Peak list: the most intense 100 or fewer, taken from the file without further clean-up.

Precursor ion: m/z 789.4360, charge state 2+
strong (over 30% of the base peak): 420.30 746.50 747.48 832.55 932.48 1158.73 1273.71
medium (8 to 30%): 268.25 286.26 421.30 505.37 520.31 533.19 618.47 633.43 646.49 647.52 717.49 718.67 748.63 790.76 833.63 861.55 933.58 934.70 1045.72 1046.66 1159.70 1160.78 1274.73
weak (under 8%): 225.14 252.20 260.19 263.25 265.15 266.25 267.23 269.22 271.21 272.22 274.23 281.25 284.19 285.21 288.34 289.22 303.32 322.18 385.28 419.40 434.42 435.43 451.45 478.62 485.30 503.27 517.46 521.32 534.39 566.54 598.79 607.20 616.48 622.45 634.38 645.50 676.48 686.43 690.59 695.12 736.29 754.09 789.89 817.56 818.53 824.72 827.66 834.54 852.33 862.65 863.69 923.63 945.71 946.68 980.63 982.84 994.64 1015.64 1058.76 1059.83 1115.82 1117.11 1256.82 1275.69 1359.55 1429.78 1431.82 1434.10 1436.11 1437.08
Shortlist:
1. [+304.2054]-DLLADLIGC[+57.0215]QR, near certain
Modified residues: an iTRAQ 8-plex tag on the N-terminus and carbamidomethylation on C9
Calculated mass: 1576.8550 Da
Precursor mass error: +1.6 ppm
Explained intensity: 63%
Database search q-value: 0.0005
Interpreted peaks: b1 420.30, y6 746.50, b5 832.55, y10 1158.73, y8 932.48, y6 M+1 747.48, y4 520.31, y10 M+1 1159.70, b3 646.49, b5 M+1 833.63, y9 1045.72, y7 861.55, b4 717.49, y5 633.43, y9 M+1 1046.66, y8 M+1 933.58, a3 618.47, b3 M+1 647.52, a2 505.37, b1 M+1 421.30, y2-NH3 286.26, b6 945.71, b7 1058.76, y4 M+1 521.32, y2 303.32, y7 M+1 862.65, b7 M+1 1059.83, y4-NH3 503.27, y2-H2O 285.21, b8 1115.82, y5 M+1 634.38

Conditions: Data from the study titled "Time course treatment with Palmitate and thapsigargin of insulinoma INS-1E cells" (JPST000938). The sample was obtained from Rattus rattus. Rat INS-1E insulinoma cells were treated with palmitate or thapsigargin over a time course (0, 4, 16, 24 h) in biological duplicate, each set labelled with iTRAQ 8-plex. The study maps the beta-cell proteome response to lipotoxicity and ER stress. The proteins were cleaved with trypsin. The instrument in this experiment was LTQ Orbitrap Velos; ions were fragmented by CID. The fragment scans are low resolution (about ±0.5 m/z).